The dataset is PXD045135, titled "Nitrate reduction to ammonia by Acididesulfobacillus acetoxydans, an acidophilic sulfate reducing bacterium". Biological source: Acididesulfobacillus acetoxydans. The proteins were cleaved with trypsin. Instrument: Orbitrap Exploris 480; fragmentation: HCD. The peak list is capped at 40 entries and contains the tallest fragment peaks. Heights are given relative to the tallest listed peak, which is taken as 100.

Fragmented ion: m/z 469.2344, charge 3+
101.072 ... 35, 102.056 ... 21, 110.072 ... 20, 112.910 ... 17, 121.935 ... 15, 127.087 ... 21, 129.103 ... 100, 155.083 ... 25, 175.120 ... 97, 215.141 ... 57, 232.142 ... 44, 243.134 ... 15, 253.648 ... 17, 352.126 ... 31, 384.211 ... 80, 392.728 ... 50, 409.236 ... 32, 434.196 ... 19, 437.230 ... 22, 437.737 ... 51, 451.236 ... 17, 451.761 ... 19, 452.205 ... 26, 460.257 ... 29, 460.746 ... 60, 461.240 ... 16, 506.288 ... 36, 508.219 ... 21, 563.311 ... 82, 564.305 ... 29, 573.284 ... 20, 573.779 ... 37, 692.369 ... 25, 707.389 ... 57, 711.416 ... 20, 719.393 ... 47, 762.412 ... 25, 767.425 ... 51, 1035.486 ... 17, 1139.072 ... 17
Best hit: IEQGSEAQGPPHR
Chance of being right: 0.99
Mods: none; Mass error: +4.8 ppm; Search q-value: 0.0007; Protein match: UPF0272 protein DICTH 1434 (DEACI_2547, A0A8S0XXN3); Location: 64-76; Measured neutral mass: 1404.681 Da; Residues whose order the peaks leave open: I1-E2, G4-E6, A7-Q8, P11-H12
Annotation: 175.120 -> y1, 409.236 -> y3, 506.288 -> y4, 253.648 -> y4++, 563.311 -> y5, 762.412 -> y7, 1035.486 -> y10, 243.134 -> b2, 437.230 -> y8-H2O++, 573.284 -> y11-H2O++, 573.779 -> y11-NH3++, 215.141 -> a2, 101.072 -> Imm-Q, 102.056 -> Imm-E, 110.072 -> Imm-H